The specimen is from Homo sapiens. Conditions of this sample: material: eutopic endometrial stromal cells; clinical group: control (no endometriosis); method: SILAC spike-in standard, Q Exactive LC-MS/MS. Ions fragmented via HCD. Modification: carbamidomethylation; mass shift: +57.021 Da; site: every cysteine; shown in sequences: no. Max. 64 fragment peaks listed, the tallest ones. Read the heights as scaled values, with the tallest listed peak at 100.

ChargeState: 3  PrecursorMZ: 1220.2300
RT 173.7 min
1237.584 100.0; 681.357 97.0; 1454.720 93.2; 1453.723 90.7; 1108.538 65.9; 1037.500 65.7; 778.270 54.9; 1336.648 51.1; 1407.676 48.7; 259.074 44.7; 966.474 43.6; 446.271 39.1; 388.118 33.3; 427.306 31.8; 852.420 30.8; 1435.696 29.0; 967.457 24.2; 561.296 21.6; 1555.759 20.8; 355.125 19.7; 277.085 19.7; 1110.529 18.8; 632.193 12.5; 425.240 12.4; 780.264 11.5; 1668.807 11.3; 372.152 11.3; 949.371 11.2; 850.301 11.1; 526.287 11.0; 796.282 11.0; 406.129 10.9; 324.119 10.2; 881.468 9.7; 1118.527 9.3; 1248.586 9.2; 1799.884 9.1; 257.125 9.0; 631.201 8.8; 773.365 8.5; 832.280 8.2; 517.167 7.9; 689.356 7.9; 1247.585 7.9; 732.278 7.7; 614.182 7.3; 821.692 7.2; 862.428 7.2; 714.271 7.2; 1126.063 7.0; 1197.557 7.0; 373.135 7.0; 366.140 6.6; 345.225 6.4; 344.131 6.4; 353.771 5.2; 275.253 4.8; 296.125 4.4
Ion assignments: [(345.225, "y3"), (446.271, "y4"), (561.296, "y5"), (689.356, "y6"), (852.420, "y7"), (966.474, "y8"), (1037.500, "y9"), (1108.538, "y10"), (1237.584, "y11"), (1336.648, "y12"), (1407.676, "y13"), (1668.807, "y15"), (1454.720, "b12-H2O"), (257.125, "int AAN"), (355.125, "int EEN-H2O"), (373.135, "int EEN")]
Call: [+42.0106]-KGTNESLERQMREMEENFAVEAANYQDTIGR
Estimated confidence: 90%
Molecular formula: C151H240N46O56S2
Theoretical neutral mass: 3657.6788 Da
Precursor error: -2.9 ppm
Matched intensity: 46%
Cleavages seen: 12 of 30
Precursor neutral mass: 3657.668 Da
Order not fixed by the main ion series: K1-E16, N17-F18, I29-R31